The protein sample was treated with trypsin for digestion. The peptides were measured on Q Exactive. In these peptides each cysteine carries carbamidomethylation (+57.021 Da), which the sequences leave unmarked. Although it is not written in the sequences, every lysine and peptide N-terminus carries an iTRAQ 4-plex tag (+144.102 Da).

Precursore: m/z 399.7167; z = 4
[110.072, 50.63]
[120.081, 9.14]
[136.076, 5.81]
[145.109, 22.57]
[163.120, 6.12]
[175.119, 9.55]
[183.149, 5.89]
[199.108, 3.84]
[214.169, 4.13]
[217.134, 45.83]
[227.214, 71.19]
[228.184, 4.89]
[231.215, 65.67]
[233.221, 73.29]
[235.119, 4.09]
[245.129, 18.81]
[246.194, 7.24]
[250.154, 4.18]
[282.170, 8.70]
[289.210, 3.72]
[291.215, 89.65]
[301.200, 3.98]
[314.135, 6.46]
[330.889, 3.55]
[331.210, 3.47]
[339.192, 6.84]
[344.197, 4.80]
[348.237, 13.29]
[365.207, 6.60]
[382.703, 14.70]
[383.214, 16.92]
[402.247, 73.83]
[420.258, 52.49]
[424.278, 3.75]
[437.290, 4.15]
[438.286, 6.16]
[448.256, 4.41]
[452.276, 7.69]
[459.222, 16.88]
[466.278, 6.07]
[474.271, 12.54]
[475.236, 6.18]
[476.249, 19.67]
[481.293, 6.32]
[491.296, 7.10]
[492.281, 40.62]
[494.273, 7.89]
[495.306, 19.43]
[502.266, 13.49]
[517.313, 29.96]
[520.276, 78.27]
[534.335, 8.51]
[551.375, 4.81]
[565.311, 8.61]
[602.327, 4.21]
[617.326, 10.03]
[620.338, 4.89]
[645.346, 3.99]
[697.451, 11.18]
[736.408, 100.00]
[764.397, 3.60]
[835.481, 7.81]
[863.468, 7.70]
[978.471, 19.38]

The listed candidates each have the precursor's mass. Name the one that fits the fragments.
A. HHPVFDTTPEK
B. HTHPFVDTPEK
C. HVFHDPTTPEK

Best fit: B
Matches among the b and y ions: 4 for A, 10 for B and 4 for C.

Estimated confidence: confident, 99%
Annotation:
736.408  a5
291.215  y1
520.276  b3
402.247  y2-H2O
420.258  y2
110.072  immonium H
217.134  int PF-CO
492.281  a3
517.313  y3
145.109  whole tag
245.129  int PF
383.214  b2
459.222  int PFVD
382.703  b5^2+
502.266  b3-H2O
617.326  b4
120.081  immonium F
282.170  b1
863.468  b6
365.207  b2-H2O
314.135  int DTP
344.197  int PFV
250.154  y3-H2O^2+
235.119  int HP
199.108  int TP
764.397  b5